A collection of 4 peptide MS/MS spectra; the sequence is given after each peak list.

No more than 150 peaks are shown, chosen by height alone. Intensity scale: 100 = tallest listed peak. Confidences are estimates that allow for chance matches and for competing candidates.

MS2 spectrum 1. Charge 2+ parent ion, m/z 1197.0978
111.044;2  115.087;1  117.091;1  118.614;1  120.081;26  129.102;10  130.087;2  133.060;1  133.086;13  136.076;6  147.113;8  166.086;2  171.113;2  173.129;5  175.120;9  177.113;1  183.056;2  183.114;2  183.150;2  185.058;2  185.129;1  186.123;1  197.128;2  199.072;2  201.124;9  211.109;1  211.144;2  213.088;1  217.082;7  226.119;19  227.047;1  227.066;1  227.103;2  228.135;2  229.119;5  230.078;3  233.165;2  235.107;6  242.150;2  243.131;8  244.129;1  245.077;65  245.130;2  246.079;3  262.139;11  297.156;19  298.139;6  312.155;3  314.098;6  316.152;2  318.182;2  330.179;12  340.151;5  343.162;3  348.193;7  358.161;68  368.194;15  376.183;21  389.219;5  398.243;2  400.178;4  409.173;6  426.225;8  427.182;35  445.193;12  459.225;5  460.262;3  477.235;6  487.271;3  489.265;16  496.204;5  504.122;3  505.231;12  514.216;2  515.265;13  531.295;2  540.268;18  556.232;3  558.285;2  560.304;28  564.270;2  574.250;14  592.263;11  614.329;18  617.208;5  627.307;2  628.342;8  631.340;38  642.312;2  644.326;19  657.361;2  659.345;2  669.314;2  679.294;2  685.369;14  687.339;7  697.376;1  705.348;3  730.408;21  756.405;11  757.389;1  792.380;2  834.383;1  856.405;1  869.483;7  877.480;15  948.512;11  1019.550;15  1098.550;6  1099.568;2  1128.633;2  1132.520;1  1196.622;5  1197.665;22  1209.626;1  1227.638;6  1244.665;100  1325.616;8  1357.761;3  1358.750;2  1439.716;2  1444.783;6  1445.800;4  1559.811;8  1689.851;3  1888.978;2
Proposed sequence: DELFSLEDSLPQAAFVAALNDK
Conf.: secure
Intensity explained: 69%
Bonds covered: 19 of 21
Precursor neutral mass: 2392.181 Da
Peak annotations: immonium F at 120.081; y1-H2O at 129.102; y1-NH3 at 130.087; y1 at 147.113; int VA at 171.113; int SL-CO at 173.129; int SL-H2O at 183.114; int LP-CO at 183.150; int AL at 185.129; int SL at 201.124; int LP at 211.144; a2 at 217.082; int PQ at 226.119; b2-H2O at 227.066; int LN at 228.135; int ND at 230.078; int FS at 235.107; int VAA at 242.150; y2-H2O at 244.129; b2 at 245.077; b2 13C at 246.079; y2 at 262.139; int PQA at 297.156; int DSL-H2O at 298.139; int DSL at 316.152; int AFV at 318.182; int LFS-H2O at 330.179; b3-H2O at 340.151; int LND at 343.162; int LFS at 348.193; b3 at 358.161; int PQAA at 368.194; y3 at 376.183; int AAFV at 389.219; int SLED at 445.193; a4 at 477.235; y4 at 489.265; b4 at 505.231; int PQAAF at 515.265; y5 at 560.304; a5 at 564.270; b5-H2O at 574.250; b5 at 592.263; y12-NH3++ at 614.329; y6 at 631.340; b6-H2O at 687.339; b6 at 705.348; y7 at 730.408; b7 at 834.383; y8 at 877.480; y9 at 948.512; y10 at 1019.550; y12-NH3 at 1227.638; y12 at 1244.665; y13 at 1357.761; y14 at 1444.783; y15 at 1559.811; y18 at 1888.978

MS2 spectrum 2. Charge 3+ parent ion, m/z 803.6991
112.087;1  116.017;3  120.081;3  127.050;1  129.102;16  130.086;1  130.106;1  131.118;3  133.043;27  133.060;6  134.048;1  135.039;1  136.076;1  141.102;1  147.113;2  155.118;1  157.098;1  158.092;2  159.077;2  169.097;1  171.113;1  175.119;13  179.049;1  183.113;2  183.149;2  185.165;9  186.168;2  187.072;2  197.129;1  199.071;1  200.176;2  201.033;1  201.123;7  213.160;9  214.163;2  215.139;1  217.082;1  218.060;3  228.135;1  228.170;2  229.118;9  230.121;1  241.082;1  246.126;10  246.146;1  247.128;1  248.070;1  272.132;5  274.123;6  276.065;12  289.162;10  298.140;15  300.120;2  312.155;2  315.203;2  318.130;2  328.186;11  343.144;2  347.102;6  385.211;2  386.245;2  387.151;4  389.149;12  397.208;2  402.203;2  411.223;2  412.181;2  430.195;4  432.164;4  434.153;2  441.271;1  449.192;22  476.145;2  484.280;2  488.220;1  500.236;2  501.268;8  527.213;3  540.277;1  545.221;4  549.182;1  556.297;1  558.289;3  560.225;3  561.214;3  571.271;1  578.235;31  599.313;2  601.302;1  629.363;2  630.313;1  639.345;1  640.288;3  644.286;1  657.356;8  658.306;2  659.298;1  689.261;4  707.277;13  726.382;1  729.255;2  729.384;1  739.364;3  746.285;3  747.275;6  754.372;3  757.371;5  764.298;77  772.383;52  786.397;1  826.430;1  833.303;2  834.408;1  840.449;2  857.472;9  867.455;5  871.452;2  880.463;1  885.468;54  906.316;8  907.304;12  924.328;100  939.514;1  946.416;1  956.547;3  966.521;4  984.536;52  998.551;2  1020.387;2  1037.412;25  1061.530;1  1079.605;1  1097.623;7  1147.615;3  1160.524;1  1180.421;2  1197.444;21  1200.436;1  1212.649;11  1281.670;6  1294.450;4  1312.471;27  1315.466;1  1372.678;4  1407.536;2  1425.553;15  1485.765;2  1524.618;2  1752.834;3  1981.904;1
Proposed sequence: KVSADGVDIVLDC[Carbamidomethyl]LC[Carbamidomethyl]GEEC[Carbamidomethyl]NR
Conf.: secure
Intensity explained: 85%
Bonds covered: 18 of 20
Precursor neutral mass: 2408.075 Da
Peak annotations: immonium R-NH3 at 112.087; int GV-CO at 129.102; int GV-CO 13C at 130.106; immonium C(cam) at 133.043; immonium C(cam) 13C at 134.048; int GV at 157.098; y1-NH3 at 158.092; int SA at 159.077; y1 at 175.119; int IV-CO at 185.165; int IV-CO 13C at 186.168; int AD at 187.072; a2 at 200.176; int DI-CO at 201.123; int IV at 213.160; int IV 13C at 214.163; int C[Carbamidomethyl]G at 218.060; b2 at 228.170; int DI at 229.118; int DI 13C at 230.121; int C[Carbamidomethyl]L-CO at 246.126; int C[Carbamidomethyl]L-CO 13C at 247.128; int DC[Carbamidomethyl]-CO at 248.070; y2-NH3 at 272.132; int C[Carbamidomethyl]L at 274.123; int DC[Carbamidomethyl] at 276.065; y2 at 289.162; b3 at 315.203; int VDI at 328.186; int C[Carbamidomethyl]GE at 347.102; int GVDI at 385.211; int DGVD at 387.151; int LDC[Carbamidomethyl] at 389.149; y3-NH3 at 432.164; int C[Carbamidomethyl]LC[Carbamidomethyl] at 434.153; int DIVL at 441.271; y3 at 449.192; int C[Carbamidomethyl]GEE at 476.145; int VLDC[Carbamidomethyl] at 488.220; b5 at 501.268; b6-H2O at 540.277; int DC[Carbamidomethyl]LC[Carbamidomethyl] at 549.182; b6 at 558.289; y4-H2O at 560.225; y4-NH3 at 561.214; y4 at 578.235; a7 at 629.363; b7-H2O at 639.345; b7 at 657.356; y5-H2O at 689.261; y5 at 707.277; y6-H2O at 746.285; y6-NH3 at 747.275; b8-H2O at 754.372; y6 at 764.298; b8 at 772.383; a9 at 857.472; b9-H2O at 867.455; b9 at 885.468; y7-H2O at 906.316; y7-NH3 at 907.304; y7 at 924.328; a10 at 956.547; b10-H2O at 966.521; b10 at 984.536; y8-NH3 at 1020.387; y8 at 1037.412; b11-H2O at 1079.605; b11 at 1097.623; y9-NH3 at 1180.421; y9 at 1197.444; b12 at 1212.649; y10-H2O at 1294.450; y10 at 1312.471; b13 at 1372.678; y11-H2O at 1407.536; y11 at 1425.553; b14 at 1485.765; y12 at 1524.618

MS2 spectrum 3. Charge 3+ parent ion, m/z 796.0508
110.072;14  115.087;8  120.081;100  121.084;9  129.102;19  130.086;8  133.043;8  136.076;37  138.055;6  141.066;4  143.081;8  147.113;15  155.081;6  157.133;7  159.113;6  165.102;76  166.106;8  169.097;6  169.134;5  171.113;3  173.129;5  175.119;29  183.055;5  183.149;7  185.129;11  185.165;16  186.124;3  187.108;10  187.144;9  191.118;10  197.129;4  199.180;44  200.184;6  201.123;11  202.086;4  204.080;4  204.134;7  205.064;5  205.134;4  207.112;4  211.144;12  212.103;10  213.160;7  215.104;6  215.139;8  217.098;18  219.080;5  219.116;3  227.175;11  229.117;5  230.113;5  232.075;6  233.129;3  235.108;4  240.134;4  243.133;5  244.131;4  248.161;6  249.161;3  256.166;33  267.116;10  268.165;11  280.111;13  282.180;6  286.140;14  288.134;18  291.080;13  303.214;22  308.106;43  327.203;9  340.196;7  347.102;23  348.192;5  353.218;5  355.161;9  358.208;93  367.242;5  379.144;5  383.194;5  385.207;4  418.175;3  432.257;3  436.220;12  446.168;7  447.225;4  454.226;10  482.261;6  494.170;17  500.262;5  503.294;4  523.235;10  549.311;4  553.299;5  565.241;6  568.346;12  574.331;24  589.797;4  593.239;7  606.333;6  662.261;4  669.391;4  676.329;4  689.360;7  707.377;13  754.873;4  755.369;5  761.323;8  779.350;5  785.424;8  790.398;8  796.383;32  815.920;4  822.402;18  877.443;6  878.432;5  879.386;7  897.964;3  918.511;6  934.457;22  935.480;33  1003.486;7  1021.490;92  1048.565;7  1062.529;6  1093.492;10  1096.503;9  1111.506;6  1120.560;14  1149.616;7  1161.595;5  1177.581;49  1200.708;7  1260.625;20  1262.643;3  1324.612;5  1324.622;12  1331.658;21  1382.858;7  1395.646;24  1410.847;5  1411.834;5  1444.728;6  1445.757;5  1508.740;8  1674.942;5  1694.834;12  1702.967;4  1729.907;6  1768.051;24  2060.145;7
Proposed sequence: FC[Carbamidomethyl]ADVVSVLAM[Oxidation]GVSGSTDAAEKR
Conf.: secure
Intensity explained: 37%
Bonds covered: 20 of 22
Precursor neutral mass: 2385.131 Da
Peak annotations: immonium F at 120.081; immonium F 13C at 121.084; immonium C(cam) at 133.043; y1 at 175.119; int GVS at 244.131; a2 at 280.111; int ADV at 286.140; y2 at 303.214; b2 at 308.106; int C[Carbamidomethyl]AD at 347.102; b3 at 379.144; int ADVV at 385.207; y3 at 432.257; int C[Carbamidomethyl]ADV at 446.168; b4 at 494.170; y4 at 503.294; a5 at 565.241; y5 at 574.331; b5 at 593.239; y6 at 689.360; y15++ at 754.873; y15++ 13C at 755.369; b7-H2O at 761.323; y7 at 790.398; y8 at 877.443; y9 at 934.457; y10-H2O at 1003.486; y10 at 1021.490; b10 at 1062.529; y11 at 1120.560; y12 at 1177.581; y13-CH4SO at 1260.625; y13 at 1324.612; y14-CH4SO at 1331.658; y14 at 1395.646; y15 at 1508.740; y17 at 1694.834; y18-CH4SO at 1729.907

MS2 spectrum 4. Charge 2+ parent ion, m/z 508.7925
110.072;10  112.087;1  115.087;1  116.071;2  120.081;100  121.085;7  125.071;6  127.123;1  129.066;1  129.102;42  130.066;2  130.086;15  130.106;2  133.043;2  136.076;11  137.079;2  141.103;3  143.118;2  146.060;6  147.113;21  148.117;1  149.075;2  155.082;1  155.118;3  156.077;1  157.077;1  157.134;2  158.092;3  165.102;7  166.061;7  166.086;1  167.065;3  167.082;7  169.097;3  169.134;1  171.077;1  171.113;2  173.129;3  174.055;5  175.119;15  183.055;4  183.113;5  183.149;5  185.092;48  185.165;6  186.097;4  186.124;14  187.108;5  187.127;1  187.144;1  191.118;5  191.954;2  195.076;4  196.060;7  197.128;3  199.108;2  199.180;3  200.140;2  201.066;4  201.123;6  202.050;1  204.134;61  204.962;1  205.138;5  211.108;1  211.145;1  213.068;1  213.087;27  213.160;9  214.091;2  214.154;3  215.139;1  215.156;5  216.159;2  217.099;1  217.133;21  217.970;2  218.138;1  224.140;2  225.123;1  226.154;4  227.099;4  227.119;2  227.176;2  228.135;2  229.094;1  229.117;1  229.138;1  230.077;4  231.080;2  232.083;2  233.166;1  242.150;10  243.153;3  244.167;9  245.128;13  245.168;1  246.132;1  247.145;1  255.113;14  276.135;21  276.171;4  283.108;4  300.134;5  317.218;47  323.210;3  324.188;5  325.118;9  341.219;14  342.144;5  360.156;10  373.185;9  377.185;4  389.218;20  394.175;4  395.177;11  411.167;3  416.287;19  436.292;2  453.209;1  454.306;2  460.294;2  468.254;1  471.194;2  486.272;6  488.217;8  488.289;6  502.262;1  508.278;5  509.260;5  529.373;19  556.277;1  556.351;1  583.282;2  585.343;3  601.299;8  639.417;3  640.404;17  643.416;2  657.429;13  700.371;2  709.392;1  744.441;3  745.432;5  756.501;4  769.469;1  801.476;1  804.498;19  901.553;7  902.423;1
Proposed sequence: DPFQLVIGK
Conf.: secure
Intensity explained: 68%
Bonds covered: 8 of 8
Precursor neutral mass: 1015.570 Da
Peak annotations: immonium F at 120.081; immonium F 13C at 121.085; y1-H2O at 129.102; y1-NH3 at 130.086; y1-H2O 13C at 130.106; int IG-CO at 143.118; y1 at 147.113; y1 13C at 148.117; int IG at 171.113; a2 at 185.092; int LV-CO at 185.165; a2 13C at 186.097; y2-H2O at 186.124; y2-NH3 at 187.108; y2-H2O 13C at 187.127; b2-H2O at 195.076; y2 at 204.134; y2 13C at 205.138; b2 at 213.087; int LV at 213.160; b2 13C at 214.091; int QL-CO at 214.154; int PF-CO at 217.133; int PF-CO 13C at 218.138; int QL at 242.150; int QL 13C at 243.153; int PF at 245.128; int PF 13C at 246.132; int FQ at 276.135; y3 at 317.218; int QLV at 341.219; b3-H2O at 342.144; b3 at 360.156; int PFQ at 373.185; int FQL at 389.218; y4 at 416.287; int QLVI at 454.306; int PFQL at 486.272; b4 at 488.217; int FQLV at 488.289; y5 at 529.373; b5-H2O at 583.282; int PFQLV at 585.343; b5 at 601.299; y6-NH3 at 640.404; y6 at 657.429; b6 at 700.371; y7 at 804.498; y8 at 901.553

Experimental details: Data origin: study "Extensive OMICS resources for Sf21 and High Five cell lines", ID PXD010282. The study's record names Spodoptera frugiperda and Trichoplusia ni. Proteolysis was carried out with trypsin. Charge deconvolution was applied to those fragments whose charge was readable.